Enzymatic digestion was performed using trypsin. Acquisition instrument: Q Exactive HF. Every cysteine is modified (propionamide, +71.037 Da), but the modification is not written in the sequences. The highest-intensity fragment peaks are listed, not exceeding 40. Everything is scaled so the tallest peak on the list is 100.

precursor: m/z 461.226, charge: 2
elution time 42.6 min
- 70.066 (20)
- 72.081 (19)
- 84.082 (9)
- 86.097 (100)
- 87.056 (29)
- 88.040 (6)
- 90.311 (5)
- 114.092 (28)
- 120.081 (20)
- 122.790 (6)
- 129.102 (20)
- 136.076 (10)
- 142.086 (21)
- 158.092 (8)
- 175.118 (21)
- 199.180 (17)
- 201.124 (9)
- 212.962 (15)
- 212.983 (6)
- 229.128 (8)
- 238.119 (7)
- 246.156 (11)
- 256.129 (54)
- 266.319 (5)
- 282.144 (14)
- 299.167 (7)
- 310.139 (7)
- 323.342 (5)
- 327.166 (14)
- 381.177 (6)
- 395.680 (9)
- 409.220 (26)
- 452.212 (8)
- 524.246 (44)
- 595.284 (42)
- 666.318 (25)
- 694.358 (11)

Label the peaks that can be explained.
immonium L/I = 86.097, immonium N = 87.056, immonium D = 88.040, a1 = 114.092, immonium Y = 136.076, b1 = 142.086, y1-NH3 = 158.092, y1 = 175.118, y2-NH3 = 229.128, b2-H2O = 238.119, y2 = 246.156, b2 = 256.129, a3 = 299.167, b3-NH3 = 310.139, b3 = 327.166, b4-NH3 = 381.177, y3 = 409.220, y4 = 524.246, y5 = 595.284, y6 = 666.318

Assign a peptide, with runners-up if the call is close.
(+27.99)-INAADYAR (highly likely)

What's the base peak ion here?
The peak at m/z 86.097 is assigned to immonium L/I, which represents the immonium ion of leucine or isoleucine.

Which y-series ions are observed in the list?
y1, y2, y3, y4, y5 and y6.

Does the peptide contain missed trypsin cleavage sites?
No, none.